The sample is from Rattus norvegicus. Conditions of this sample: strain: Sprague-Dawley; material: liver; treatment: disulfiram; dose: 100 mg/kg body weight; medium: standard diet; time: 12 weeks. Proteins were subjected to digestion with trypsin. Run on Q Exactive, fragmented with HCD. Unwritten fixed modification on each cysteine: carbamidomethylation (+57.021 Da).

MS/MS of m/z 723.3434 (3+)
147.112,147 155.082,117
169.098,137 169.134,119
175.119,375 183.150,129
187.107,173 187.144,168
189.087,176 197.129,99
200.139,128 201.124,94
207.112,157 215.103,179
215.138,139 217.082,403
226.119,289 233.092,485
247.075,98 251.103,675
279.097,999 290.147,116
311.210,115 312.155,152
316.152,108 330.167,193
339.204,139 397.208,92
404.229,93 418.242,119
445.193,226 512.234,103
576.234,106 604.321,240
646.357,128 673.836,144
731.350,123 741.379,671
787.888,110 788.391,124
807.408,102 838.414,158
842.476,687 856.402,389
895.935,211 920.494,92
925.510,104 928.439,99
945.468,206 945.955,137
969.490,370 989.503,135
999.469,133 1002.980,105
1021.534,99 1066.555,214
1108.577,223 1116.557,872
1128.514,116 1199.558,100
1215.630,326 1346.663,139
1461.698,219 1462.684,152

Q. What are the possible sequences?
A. YDVDTLDMVFLDHWKDR (0.99)

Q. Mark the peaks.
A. 175.119 -> y1 | 290.147 -> y2 | 418.242 -> y3 | 604.321 -> y4 | 741.379 -> y5 | 856.402 -> y6 | 969.490 -> y7 | 1116.557 -> y8 | 1215.630 -> y9 | 1346.663 -> y10 | 673.836 -> y10^2 | 1461.698 -> y11 | 731.350 -> y11^2 | 787.888 -> y12^2 | 838.414 -> y13^2 | 895.935 -> y14^2 | 945.468 -> y15^2 | 1002.980 -> y16^2 | 279.097 -> b2 | 576.234 -> b5-H2O | 251.103 -> a2 | 187.107 -> internal-DV-CO | 187.144 -> internal-TL-CO | 189.087 -> internal-DT-CO | 197.129 -> internal-TL-H2O | 215.103 -> internal-DV | 215.138 -> internal-TL | 217.082 -> internal-DT | 247.075 -> internal-DM | 312.155 -> internal-DTL-H2O | 316.152 -> internal-VDT | 330.167 -> internal-DTL | 445.193 -> internal-DTLD | 788.391 -> y12^2 isotope
Apparently also in the isolation window: AKPALDDLGQGLM(ox)PVLEAWK, 3+, precursor 723.39. Ions: 147.112 -> y1 | 200.139 -> b2 | 404.229 -> y3 | 646.357 -> y5 | 842.476 -> y7 | 1066.555 -> b11